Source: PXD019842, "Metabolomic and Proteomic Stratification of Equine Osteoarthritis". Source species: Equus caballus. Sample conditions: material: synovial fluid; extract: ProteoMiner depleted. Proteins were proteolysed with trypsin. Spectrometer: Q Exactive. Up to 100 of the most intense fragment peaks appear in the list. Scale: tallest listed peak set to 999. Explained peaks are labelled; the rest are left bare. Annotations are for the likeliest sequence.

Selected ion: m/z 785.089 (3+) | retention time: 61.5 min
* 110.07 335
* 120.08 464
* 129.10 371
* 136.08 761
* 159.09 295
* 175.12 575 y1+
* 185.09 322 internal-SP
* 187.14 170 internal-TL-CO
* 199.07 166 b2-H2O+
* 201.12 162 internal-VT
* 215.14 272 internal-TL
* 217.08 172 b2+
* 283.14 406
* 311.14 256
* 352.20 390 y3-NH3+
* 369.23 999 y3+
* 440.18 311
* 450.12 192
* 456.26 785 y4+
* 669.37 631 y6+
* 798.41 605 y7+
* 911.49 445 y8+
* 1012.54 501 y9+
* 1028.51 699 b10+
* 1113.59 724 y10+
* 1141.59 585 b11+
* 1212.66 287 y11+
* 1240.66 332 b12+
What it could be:
1. DTLTSRPAQ(deam)GIVTTLENVSPPR	0.75
2. DTLTSR(cit)PAQGIVTTLENVSPPR	0.15
Source protein: Fibronectin (FN1, Q28377)
Taxon: Equus caballus